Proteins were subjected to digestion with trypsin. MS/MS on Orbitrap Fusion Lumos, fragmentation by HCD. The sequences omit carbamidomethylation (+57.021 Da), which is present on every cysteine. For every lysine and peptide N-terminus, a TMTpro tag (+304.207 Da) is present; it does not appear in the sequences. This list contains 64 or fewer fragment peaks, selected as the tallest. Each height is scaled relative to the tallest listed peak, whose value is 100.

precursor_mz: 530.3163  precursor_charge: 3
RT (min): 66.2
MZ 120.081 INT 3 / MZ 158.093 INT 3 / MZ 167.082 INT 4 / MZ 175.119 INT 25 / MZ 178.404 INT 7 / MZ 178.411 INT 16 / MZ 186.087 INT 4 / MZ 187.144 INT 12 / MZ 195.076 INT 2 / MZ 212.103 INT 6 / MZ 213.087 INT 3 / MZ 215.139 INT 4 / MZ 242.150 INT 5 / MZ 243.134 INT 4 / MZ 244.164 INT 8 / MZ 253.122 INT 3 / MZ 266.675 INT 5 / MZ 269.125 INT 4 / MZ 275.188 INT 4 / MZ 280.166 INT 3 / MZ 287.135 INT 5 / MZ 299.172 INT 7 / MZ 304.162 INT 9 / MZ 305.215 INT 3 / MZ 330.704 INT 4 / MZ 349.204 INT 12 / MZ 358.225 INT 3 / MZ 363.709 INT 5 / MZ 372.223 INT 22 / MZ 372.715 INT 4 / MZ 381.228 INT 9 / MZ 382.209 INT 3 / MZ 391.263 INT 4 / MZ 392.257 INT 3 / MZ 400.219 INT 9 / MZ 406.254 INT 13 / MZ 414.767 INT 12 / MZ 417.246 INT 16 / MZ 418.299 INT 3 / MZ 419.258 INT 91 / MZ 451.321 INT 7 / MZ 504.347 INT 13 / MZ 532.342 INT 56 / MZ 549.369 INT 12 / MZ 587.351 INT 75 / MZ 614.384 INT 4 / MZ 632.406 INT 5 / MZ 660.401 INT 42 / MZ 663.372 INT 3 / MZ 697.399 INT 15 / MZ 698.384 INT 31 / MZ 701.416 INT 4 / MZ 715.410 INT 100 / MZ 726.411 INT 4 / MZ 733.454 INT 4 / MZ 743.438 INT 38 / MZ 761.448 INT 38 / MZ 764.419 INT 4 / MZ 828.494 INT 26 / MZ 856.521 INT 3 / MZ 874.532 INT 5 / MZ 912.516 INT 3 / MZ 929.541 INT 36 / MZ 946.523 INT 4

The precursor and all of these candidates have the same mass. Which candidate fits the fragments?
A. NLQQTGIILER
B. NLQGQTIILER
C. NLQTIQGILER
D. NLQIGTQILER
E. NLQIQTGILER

C
Matched b and y ions: 8 for A, 8 for B, 12 for C, 7 for D and 8 for E.

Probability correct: 0.99
Fragment assignments: 715.410 y6 | 419.258 b1 | 587.351 y5 | 532.342 b2 | 660.401 b3 | 761.448 b4 | 743.438 b4-H2O | 929.541 y8 | 698.384 y6-NH3 | 828.494 y7 | 175.119 y1 | 417.246 y3 | 697.399 y6-H2O | 504.347 a2 | 349.204 y6-H2O 2+ | 187.144 internal TI-CO | 304.162 y2 | 400.219 y3-NH3 | 299.172 internal IQG | 242.150 internal LQ | 287.135 y2-NH3 | 632.406 a3 | 874.532 b5 | 733.454 a4 | 215.139 internal TI | 243.134 internal LE | 186.087 internal QG | 391.263 a1 | 305.215 intact tag | 856.521 b5-H2O | 912.516 y8-NH3 | 158.093 y1-NH3